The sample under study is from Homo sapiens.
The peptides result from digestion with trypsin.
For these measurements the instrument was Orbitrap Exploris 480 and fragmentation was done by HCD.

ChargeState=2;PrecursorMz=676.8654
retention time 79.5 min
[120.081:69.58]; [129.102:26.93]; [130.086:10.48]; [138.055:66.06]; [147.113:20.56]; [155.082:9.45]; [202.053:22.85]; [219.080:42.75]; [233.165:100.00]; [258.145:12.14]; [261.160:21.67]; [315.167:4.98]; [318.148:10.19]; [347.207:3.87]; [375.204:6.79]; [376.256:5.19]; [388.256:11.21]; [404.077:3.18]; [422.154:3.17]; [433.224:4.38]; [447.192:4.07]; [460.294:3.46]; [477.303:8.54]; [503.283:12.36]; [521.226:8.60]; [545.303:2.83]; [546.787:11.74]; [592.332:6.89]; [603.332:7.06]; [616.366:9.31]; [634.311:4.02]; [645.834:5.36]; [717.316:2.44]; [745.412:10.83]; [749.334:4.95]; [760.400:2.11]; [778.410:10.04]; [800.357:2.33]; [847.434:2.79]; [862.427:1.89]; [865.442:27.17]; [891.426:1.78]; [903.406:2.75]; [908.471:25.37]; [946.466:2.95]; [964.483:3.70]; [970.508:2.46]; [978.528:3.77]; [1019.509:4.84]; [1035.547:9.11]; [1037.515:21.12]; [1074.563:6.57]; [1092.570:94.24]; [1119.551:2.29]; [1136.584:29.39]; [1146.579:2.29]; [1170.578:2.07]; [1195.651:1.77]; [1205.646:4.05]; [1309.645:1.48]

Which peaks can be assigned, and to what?
* 147.113 = y1 +K
* 261.160 = y2 +N
* 375.204 = y3 +N
* 745.412 = y6 +KEL
* 503.283 = y8++ +M[Oxidation]L
* 865.442 = b7
* 433.224 = b7++
* 978.528 = b8 +L
* 1092.570 = b9 +N
* 546.787 = b9++
* 129.102 = y1-H2O
* 130.086 = y1-NH3
* 847.434 = b7-H2O
* 1074.563 = b9-H2O
* 120.081 = imm. F

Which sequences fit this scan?
* SLFM[Oxidation]LKELNNK: fairly confident

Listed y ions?
y1, y2, y3, y6 and y8.

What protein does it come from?
Nitric oxide synthase, inducible (NOS2, P35228), residues 608 to 618.

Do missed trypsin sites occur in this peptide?
The number of missed sites is 1: after K6.

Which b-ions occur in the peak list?
b7, b8 and b9.